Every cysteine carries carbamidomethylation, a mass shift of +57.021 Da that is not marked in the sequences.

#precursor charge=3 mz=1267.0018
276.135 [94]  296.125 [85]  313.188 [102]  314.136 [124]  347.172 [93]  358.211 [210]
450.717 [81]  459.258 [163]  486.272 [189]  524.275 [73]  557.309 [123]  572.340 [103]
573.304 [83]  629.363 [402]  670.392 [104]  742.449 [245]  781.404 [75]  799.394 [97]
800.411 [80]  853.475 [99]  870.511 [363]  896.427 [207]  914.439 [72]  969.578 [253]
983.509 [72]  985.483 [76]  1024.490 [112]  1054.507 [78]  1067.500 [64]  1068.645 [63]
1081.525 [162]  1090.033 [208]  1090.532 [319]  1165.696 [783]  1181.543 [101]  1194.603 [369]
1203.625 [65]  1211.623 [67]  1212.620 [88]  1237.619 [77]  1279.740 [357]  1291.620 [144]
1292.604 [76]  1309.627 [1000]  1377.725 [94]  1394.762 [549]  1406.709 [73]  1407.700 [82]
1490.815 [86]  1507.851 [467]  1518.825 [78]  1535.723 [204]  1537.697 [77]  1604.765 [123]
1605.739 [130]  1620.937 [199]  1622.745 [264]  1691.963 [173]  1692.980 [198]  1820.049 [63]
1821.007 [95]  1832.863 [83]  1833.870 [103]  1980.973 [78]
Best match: KPSPEELDQGIDPESPLFQAILDNPVVQLGLTNPK, probability 99%
Mods: none
Precursor error: +2.9 ppm
Share of listed intensity explained: 85%
Cleavages seen: 24 of 34
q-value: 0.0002
Residues the ladder does not order: K1-S3, P4-L7, P13-E14, P16-F18, N33-K35
Fragment ions:
y(3): 358.211
y(4): 459.258
y(5): 572.340
y(6): 629.363
y(7): 742.449
y(8): 870.511
y(9): 969.578
y(10): 1068.645
y(11): 1165.696
y(12): 1279.740
y(13): 1394.762
y(14): 1507.851
y(15): 1620.937
y(16): 1691.963
y(17): 1820.049
b(3): 313.188
b(7): 781.404
b(8): 896.427
b(9): 1024.490
b(10): 1081.525
b(11): 1194.603
b(12): 1309.627
b(14): 1535.723
b(15): 1622.745
b(19) 2+: 1054.507
b(20) 2+: 1090.033
y(8)-NH3: 853.475
y(13)-NH3: 1377.725
y(14)-NH3: 1490.815
b(12)-H2O: 1291.620
b(12)-NH3: 1292.604
b(15)-H2O: 1604.765
b(15)-NH3: 1605.739
b(26)-H2O 2+: 1406.709
internal FQ: 276.135
internal SPE-H2O: 296.125
internal SPE: 314.136
internal FQA: 347.172
internal PLFQ: 486.272
internal PESPL: 524.275
internal PLFQA: 557.309
internal PLFQAI: 670.392
b(20) 2+ isotope: 1090.532
y(16) isotope: 1692.980

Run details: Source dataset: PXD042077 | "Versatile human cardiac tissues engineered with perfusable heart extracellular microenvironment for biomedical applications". Sample from Sus scrofa domesticus. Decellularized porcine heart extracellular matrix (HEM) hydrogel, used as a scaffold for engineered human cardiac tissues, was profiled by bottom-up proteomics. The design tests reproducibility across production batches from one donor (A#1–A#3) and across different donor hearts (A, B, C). Recorded for this sample: material: decellularized heart extracellular matrix hydrogel. Protease: trypsin. Mass spectrometer: Q Exactive HF. Fragmentation method: HCD.